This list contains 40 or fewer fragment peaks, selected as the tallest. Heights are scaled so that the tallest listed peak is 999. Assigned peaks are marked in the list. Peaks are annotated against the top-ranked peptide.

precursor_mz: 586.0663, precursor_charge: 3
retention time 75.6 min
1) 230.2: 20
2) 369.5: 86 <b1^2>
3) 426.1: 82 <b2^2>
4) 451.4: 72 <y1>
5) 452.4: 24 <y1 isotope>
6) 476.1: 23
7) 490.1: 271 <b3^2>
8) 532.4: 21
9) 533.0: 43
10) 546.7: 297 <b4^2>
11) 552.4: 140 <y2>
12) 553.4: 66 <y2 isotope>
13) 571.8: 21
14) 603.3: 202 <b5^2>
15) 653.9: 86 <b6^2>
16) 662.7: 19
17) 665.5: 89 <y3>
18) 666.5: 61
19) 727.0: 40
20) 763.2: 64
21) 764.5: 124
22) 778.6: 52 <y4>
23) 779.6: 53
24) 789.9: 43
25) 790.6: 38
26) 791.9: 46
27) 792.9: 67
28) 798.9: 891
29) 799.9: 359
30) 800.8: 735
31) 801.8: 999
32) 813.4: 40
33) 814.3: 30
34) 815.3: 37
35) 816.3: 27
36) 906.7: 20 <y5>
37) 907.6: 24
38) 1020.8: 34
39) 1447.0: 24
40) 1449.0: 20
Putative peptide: (tmtpro)-K(tmtpro)LQLLTK(tmtpro)
Certainty: 0.99
PTMs: a TMTpro tag on the N-terminus, a TMTpro tag on K1 and a TMTpro tag on K7; Chemical formula: C63[13C]21H149N13[15N]6O19; Error: -1.9 ppm; Backbone bonds with an ion: 6 of 6; Protein match: Axin interactor, dorsalization-associated protein (AIDA, Q96BJ3); Protein's organism: Homo sapiens; Measured neutral mass: 1755.177 Da; Order not fixed by the main ion series: none

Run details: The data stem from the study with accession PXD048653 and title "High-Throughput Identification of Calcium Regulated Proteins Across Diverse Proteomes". In terms of species, the sample is from Homo sapiens. Recorded for this sample: strain: HEK293T; material: cell lysate, soluble fraction after heating; treatment: thermal gradient 42-62 °C (PISA); fraction: 2. The enzyme used for digestion was trypsin. Note that the data were acquired on Orbitrap Eclipse with CID fragmentation. Fragment m/z values are accurate only to about 0.5.